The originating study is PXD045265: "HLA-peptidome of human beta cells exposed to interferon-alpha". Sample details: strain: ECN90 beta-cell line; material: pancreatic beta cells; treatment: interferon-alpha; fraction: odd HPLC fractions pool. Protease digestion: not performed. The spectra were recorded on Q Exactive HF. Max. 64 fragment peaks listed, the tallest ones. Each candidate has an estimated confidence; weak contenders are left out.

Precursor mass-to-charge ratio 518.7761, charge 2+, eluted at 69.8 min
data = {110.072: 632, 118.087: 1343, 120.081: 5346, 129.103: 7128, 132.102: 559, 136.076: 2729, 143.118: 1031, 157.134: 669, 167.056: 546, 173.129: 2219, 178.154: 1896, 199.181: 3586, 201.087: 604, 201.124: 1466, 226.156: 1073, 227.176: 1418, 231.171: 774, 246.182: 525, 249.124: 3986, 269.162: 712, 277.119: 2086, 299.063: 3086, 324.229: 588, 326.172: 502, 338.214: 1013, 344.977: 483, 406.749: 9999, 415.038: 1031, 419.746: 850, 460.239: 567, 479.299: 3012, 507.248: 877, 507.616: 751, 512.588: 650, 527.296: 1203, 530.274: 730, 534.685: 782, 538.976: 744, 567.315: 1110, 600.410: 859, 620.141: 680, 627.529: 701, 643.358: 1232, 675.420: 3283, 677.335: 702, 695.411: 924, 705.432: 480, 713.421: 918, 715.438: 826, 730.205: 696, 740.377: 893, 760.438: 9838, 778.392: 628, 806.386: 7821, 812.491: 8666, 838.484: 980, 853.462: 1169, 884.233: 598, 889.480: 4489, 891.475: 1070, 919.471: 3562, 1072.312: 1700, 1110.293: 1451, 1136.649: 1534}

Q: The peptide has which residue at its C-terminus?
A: V, valine.

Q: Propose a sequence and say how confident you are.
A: FEFRPELV
Certainty: 0.98

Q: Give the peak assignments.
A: {"118.087": "y1 +V", "231.171": "y2 +L", "760.438": "y6", "889.480": "y7 +E", "277.119": "b2 +FE", "806.386": "b6", "919.471": "b7 +L", "460.239": "b7++", "249.124": "a2", "778.392": "a6", "891.475": "a7", "530.274": "int EFRP", "120.081": "immonium F"}

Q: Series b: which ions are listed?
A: b2, b6 and b7.